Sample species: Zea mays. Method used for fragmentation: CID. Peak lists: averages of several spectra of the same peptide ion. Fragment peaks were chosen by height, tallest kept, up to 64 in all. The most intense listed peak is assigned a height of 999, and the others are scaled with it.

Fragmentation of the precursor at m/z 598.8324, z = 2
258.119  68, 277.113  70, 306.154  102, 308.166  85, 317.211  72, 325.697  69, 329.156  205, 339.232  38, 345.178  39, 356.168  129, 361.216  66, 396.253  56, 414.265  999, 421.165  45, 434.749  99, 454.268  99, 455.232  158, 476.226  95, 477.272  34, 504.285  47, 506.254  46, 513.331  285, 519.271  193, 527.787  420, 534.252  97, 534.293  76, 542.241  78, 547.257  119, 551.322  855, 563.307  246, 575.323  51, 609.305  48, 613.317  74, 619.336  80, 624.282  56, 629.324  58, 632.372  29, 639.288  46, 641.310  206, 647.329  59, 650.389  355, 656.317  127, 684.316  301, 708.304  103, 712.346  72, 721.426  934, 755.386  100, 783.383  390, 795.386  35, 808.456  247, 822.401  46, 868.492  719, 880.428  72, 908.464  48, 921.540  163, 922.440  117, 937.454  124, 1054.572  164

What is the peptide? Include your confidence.
AAWFAHVPGLK
Chance of being right: 99%

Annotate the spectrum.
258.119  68 [int(AW)], 277.113  70 [unknown], 306.154  102 [unknown], 308.166  85 [int(AHV)], 317.211  72 [y(3)], 325.697  69 [y(6)++], 329.156  205 [b(3)], 339.232  38 [unknown], 345.178  39 [unknown], 356.168  129 [int(FAH)], 361.216  66 [y(7)++], 396.253  56 [y(4)-H2O], 414.265  999 [y(4)], 421.165  45 [unknown], 434.749  99 [y(8)++], 454.268  99 [unknown], 455.232  158 [int(FAHV)], 476.226  95 [b(4)], 477.272  34 [unknown], 504.285  47 [unknown], 506.254  46 [unknown], 513.331  285 [y(5)], 519.271  193 [y(9)-NH3++], 527.787  420 [y(9)++], 534.252  97 [unknown], 534.293  76 [unknown], 542.241  78 [int(WFAH)], 547.257  119 [b(5)], 551.322  855 [unknown], 563.307  246 [y(10)++], 575.323  51 [unknown], 609.305  48 [unknown], 613.317  74 [unknown], 619.336  80 [unknown], 624.282  56 [unknown], 629.324  58 [unknown], 632.372  29 [unknown], 639.288  46 [unknown], 641.310  206 [unknown], 647.329  59 [unknown], 650.389  355 [y(6)], 656.317  127 [a(6)], 684.316  301 [b(6)], 708.304  103 [unknown], 712.346  72 [unknown], 721.426  934 [y(7)], 755.386  100 [a(7)], 783.383  390 [b(7)], 795.386  35 [unknown], 808.456  247 [unknown], 822.401  46 [unknown], 868.492  719 [y(8)], 880.428  72 [b(8)], 908.464  48 [unknown], 921.540  163 [unknown], 922.440  117 [unknown], 937.454  124 [b(9)], 1054.572  164 [y(9)]

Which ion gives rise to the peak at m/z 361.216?
The ion y(7)++ accounts for m/z 361.216: the last 7 residues (AHVPGLK), charge 2+.

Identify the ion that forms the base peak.
The annotation at m/z 414.265 is y(4), which stands for the last 4 residues (PGLK), charge 1+.